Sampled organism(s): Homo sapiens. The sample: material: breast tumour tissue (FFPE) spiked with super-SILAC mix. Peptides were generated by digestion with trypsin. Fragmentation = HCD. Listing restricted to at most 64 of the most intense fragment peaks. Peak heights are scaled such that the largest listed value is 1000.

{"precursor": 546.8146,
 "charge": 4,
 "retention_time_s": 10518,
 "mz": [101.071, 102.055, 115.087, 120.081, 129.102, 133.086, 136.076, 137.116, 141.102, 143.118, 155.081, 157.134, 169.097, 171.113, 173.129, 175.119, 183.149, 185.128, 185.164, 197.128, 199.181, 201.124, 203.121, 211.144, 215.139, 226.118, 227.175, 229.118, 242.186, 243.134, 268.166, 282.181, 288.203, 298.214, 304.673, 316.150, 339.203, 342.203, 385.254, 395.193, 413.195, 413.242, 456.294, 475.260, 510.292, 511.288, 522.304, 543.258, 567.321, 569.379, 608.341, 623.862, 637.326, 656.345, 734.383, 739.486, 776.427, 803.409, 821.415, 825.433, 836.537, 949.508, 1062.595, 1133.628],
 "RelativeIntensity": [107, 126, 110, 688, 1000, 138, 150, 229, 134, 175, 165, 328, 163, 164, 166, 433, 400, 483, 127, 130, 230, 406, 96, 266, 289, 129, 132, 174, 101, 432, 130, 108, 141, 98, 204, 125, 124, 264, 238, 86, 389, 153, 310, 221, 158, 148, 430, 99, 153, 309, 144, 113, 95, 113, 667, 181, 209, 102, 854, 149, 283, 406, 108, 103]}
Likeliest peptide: LEVAPISDIIAIKSPDTFVR
Assignment confidence: confident
Elemental formula: C100H166N24O30 | Matched intensity: 42% | Taxon: Homo sapiens | Neutral mass: 2183.229 Da
Fragment annotation:
- imm. E, 102.055
- imm. F, 120.081
- y1, 175.119
- a2, 215.139
- b2, 243.134
- internal-VAP, 268.166
- internal-API, 282.181
- internal-IIA, 298.214
- internal-ISD, 316.150
- b3, 342.203
- b4, 413.242
- y8^2+, 475.260
- b5, 510.292
- y4, 522.304
- y10^2+, 567.321
- y11^2+, 623.862
- y5, 637.326
- y6, 734.383
- y7-H2O, 803.409
- y7, 821.415
- b8, 825.433
- y8, 949.508
- y9, 1062.595
- y10, 1133.628